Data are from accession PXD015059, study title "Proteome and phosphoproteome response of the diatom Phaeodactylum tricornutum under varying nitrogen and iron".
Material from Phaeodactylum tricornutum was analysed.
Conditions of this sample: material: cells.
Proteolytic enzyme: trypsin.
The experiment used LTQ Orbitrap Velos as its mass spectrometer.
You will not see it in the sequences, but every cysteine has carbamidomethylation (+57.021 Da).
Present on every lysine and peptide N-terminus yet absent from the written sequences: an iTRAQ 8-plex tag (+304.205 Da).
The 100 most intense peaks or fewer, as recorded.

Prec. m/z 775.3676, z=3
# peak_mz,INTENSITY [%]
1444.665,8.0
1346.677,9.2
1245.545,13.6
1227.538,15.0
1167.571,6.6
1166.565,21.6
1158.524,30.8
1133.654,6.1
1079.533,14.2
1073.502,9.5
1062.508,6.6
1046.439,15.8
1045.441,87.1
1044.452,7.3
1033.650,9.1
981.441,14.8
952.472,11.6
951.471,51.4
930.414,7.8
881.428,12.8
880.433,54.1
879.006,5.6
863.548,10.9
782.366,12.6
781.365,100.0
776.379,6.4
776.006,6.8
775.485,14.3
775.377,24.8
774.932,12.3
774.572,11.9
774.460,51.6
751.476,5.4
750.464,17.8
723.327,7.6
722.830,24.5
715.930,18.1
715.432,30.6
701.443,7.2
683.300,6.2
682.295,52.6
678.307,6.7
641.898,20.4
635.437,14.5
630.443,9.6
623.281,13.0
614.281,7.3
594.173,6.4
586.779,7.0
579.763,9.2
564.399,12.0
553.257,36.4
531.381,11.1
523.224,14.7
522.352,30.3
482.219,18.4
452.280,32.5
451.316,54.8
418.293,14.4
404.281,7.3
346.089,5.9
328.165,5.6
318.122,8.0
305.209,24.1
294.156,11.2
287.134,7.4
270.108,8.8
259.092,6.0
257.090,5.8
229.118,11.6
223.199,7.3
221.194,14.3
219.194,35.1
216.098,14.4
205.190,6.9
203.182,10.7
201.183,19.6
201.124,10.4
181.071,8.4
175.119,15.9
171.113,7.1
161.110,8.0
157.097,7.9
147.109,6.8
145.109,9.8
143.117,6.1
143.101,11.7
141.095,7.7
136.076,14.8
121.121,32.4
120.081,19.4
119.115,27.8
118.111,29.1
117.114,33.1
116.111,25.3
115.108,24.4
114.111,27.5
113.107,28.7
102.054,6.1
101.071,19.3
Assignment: FTM[Oxidation]DDDLSQAVVEAFCR (prob. 99%)
Chemical formula: C92[13C]7H154N25[15N]O34S2; Theoretical neutral mass: 2323.0767 Da; Precursor mass error: +1.8 ppm; Intensity explained: 55%; Bond coverage: 12 of 16; Protein match: valine--tRNA ligase (PTTT1_LOCUS41377, A0A8J9X6S2); Protein positions: 254-270; Observed mass: 2323.081 Da
Peak labels: immonium Q at 101.071 | immonium E at 102.054 | reporter at 113.107 | reporter at 114.111 | reporter at 115.108 | reporter at 116.111 | reporter at 117.114 | reporter at 118.111 | reporter at 119.115 | reporter at 121.121 | int(AV-CO) at 143.117 | int(AV) at 171.113 | y_1 at 175.119 | int(LS) at 201.124 | int(SQ) at 216.098 | int(DL) at 229.118 | int(SQA) at 287.134 | y_2-NH3 at 318.122 | int(DDD) at 346.089 | b_1 at 452.280 | y_3 at 482.219 | y_4 at 553.257 | y_5 at 682.295 | y_5 M+1 at 683.300 | y_6 at 781.365 | y_6 M+1 at 782.366 | y_7 at 880.433 | b_5 at 930.414 | y_8 at 951.471 | y_8 M+1 at 952.472 | b_6-CH4SO at 981.441 | b_6 at 1045.441 | b_6 M+1 at 1046.439 | y_9-NH3 at 1062.508 | y_9 at 1079.533 | b_7 at 1158.524 | y_10 at 1166.565 | y_10 M+1 at 1167.571 | b_8-H2O at 1227.538 | b_8 at 1245.545 | b_10 at 1444.665